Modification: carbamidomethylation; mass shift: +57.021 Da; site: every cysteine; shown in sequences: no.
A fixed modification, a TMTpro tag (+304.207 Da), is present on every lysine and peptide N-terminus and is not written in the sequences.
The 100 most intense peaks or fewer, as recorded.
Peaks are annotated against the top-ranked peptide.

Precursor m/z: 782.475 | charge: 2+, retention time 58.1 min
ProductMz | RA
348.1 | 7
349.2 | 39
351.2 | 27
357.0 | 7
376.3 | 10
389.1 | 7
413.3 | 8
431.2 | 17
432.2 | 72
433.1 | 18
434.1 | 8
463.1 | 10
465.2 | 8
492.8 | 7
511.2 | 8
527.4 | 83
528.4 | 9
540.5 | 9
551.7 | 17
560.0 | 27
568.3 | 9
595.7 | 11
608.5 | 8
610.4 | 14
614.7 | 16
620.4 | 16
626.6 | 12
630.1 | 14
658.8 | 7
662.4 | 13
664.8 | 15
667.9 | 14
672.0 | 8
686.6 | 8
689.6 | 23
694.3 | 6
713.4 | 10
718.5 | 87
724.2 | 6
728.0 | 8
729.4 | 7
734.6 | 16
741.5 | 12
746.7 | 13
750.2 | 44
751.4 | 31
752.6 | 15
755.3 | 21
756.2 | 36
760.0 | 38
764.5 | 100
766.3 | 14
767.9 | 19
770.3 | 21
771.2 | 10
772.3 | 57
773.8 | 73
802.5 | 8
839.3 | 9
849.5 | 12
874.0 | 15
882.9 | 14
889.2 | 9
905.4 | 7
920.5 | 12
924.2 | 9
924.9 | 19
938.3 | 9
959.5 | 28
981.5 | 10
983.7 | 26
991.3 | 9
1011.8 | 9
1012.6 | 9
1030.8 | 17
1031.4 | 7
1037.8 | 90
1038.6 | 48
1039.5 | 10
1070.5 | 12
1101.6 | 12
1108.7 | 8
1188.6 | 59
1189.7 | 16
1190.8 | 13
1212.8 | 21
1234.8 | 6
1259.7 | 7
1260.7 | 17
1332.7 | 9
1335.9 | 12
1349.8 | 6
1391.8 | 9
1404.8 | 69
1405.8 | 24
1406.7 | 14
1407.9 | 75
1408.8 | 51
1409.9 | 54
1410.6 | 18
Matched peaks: 527.4 y5, 959.5 y6 +K, 1030.8 y7 +A, 1101.6 y8 +A, 1188.6 y9 +S, 376.3 b1 +A, 463.1 b2 +S, 1037.8 b5 +AAK, 1332.7 b8 +PPT, 413.3 y4-NH3, 348.1 a1, 773.8 precursor-H2O++, 528.4 y5 M+1, 1038.6 b5 M+1, 1189.7 y9 M+1
Leading candidate: ASAAKPPTGR
Estimated confidence: secure
Calculated mass: 1562.9390 Da | Explained intensity: 23% | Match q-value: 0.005 | Order taken from the database: P6-T8, G9-R10

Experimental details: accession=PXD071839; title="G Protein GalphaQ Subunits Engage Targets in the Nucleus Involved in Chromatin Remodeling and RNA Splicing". Source species: Homo sapiens. Experimental condition: strain: HEK293A; material: cells; extract: streptavidin pulldown of biotinylated proteins; multiplexed conditions: Galphaq(Q209L)-TurboID, Galphaq(wild type)-TurboID, TurboID-CaaX control. Proteins were subjected to digestion with trypsin. Recorded with CID fragmentation (instrument: Orbitrap Fusion). Fragment m/z values are accurate only to about 0.5.